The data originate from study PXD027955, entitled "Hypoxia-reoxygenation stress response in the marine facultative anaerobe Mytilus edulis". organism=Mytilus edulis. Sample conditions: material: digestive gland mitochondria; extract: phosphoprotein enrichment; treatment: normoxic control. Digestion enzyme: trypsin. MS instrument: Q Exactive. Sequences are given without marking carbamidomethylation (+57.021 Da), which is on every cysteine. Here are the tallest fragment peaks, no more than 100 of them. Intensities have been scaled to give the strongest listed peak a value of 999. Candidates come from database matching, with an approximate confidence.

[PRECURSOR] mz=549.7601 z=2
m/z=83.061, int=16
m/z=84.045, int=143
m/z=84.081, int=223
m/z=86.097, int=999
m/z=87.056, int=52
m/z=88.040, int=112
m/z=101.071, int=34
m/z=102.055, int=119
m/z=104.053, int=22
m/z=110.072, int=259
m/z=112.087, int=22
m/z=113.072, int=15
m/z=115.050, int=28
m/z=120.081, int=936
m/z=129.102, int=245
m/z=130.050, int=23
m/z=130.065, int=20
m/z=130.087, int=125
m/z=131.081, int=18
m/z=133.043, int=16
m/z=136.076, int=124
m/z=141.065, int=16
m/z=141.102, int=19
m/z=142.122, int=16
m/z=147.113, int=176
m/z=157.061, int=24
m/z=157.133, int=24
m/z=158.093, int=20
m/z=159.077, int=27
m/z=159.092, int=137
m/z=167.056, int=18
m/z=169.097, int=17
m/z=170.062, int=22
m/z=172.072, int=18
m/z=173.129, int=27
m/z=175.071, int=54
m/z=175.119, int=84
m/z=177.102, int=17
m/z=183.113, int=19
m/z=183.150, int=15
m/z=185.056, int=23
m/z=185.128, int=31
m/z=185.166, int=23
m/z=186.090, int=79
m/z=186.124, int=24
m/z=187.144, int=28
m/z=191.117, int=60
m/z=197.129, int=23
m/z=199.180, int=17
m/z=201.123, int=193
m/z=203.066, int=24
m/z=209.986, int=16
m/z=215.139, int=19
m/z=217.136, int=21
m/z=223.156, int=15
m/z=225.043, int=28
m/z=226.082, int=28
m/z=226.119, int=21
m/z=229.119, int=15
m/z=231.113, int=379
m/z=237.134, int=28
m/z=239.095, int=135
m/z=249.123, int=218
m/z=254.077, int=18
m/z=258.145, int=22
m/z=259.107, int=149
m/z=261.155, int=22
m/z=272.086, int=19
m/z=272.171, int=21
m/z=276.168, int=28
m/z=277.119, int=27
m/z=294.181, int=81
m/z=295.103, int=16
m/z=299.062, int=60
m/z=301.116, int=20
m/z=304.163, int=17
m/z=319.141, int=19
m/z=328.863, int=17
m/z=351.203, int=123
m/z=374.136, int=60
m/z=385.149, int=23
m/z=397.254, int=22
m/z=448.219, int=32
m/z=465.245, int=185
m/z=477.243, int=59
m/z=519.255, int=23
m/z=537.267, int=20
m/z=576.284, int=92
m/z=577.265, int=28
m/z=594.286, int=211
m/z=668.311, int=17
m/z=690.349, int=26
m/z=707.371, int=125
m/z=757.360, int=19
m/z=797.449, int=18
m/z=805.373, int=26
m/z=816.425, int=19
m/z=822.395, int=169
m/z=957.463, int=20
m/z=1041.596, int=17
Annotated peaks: 147.113 -> y1+; 294.181 -> y2+; 351.203 -> y3+; 465.245 -> y4+; 594.286 -> y5+; 707.371 -> y6+; 822.395 -> y7+; 277.119 -> b2+; 129.102 -> y1-H2O+; 130.087 -> y1-NH3+; 276.168 -> y2-H2O+; 448.219 -> y4-NH3+; 576.284 -> y5-H2O+; 577.265 -> y5-NH3+; 690.349 -> y6-NH3+; 805.373 -> y7-NH3+; 259.107 -> b2-H2O+; 374.136 -> b3-H2O+; 102.055 -> a1+; 249.123 -> a2+; 172.072 -> NG internal; 201.123 -> DL-CO internal; 229.119 -> DL internal; 301.116 -> ENG internal; 319.141 -> NGF internal; 84.045 -> Imm-E-H2O; 84.081 -> Imm-K-NH3; 86.097 -> Imm-L/I; 87.056 -> Imm-N; 88.040 -> Imm-D; 120.081 -> Imm-F
Candidate peptides:
1. EFDLENGFK	very strong
Mods: none
Chemical formula: C50H71N11O17
Explained intensity: 65%
Backbone bonds with an ion: 7 of 8
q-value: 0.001
Protein: PIGU (MEDL_67509, A0A8S3VHB0)
Residues: 424-432
Species: Mytilus edulis
Observed mass: 1097.506 Da
Order taken from the database: E1-F2